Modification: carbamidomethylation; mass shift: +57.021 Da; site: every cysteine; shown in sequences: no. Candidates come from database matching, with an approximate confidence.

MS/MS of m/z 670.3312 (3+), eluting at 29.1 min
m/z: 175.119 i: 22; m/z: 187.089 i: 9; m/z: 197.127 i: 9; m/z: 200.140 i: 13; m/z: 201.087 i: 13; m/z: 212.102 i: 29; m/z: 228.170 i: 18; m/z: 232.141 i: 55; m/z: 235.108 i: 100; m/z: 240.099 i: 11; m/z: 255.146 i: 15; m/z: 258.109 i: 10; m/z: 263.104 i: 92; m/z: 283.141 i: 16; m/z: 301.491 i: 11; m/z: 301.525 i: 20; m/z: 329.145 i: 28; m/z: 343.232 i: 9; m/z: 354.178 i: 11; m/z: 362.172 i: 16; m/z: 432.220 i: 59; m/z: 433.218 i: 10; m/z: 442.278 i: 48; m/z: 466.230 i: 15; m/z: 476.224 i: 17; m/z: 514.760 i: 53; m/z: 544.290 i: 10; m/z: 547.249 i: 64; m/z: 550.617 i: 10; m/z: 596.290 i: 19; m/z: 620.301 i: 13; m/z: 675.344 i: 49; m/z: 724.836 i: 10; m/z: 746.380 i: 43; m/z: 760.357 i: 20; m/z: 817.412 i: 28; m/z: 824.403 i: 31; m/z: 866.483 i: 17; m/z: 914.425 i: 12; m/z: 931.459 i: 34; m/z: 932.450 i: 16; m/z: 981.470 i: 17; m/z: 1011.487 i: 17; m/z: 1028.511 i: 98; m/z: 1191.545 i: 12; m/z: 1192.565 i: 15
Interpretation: DFVKAEQYPNAAKDAEGR
How sure: 0.99
Could also be: none
PTMs: none
Theoretical neutral mass: 2007.9650 Da
Bond coverage: 14 of 17
Measured neutral mass: 2007.972 Da
Residues whose order the peaks leave open: D1-F2, E6-Q7, A15-E16
Ions assigned:
m/z: 175.119 i: 22 ann: y1; m/z: 187.089 i: 9 ann: unknown; m/z: 197.127 i: 9 ann: unknown; m/z: 200.140 i: 13 ann: internal KA; m/z: 201.087 i: 13 ann: internal AE; m/z: 212.102 i: 29 ann: internal PN; m/z: 228.170 i: 18 ann: internal VK; m/z: 232.141 i: 55 ann: y2; m/z: 235.108 i: 100 ann: a2; m/z: 240.099 i: 11 ann: internal EQ-H2O; m/z: 255.146 i: 15 ann: unknown; m/z: 258.109 i: 10 ann: internal EQ; m/z: 263.104 i: 92 ann: b2; m/z: 283.141 i: 16 ann: internal PNA; m/z: 301.491 i: 11 ann: unknown; m/z: 301.525 i: 20 ann: unknown; m/z: 329.145 i: 28 ann: internal AEQ; m/z: 343.232 i: 9 ann: unknown; m/z: 354.178 i: 11 ann: internal PNAA; m/z: 362.172 i: 16 ann: b3; m/z: 432.220 i: 59 ann: y4; m/z: 433.218 i: 10 ann: unknown; m/z: 442.278 i: 48 ann: unknown; m/z: 466.230 i: 15 ann: y9^2; m/z: 476.224 i: 17 ann: unknown; m/z: 514.760 i: 53 ann: y10^2; m/z: 544.290 i: 10 ann: unknown; m/z: 547.249 i: 64 ann: y5; m/z: 550.617 i: 10 ann: unknown; m/z: 596.290 i: 19 ann: y11^2; m/z: 620.301 i: 13 ann: unknown; m/z: 675.344 i: 49 ann: y6; m/z: 724.836 i: 10 ann: y13^2; m/z: 746.380 i: 43 ann: y7; m/z: 760.357 i: 20 ann: y14^2; m/z: 817.412 i: 28 ann: y8; m/z: 824.403 i: 31 ann: y15^2; m/z: 866.483 i: 17 ann: unknown; m/z: 914.425 i: 12 ann: y9-NH3; m/z: 931.459 i: 34 ann: y9; m/z: 932.450 i: 16 ann: unknown; m/z: 981.470 i: 17 ann: b8; m/z: 1011.487 i: 17 ann: y10-NH3; m/z: 1028.511 i: 98 ann: y10; m/z: 1191.545 i: 12 ann: unknown; m/z: 1192.565 i: 15 ann: b10

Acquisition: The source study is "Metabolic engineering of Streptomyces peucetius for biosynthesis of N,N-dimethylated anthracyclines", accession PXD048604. The sample was obtained from Streptomyces peucetius subsp. caesius. enzyme=trypsin. Tandem mass spectra were obtained on Q Exactive HF by means of HCD fragmentation.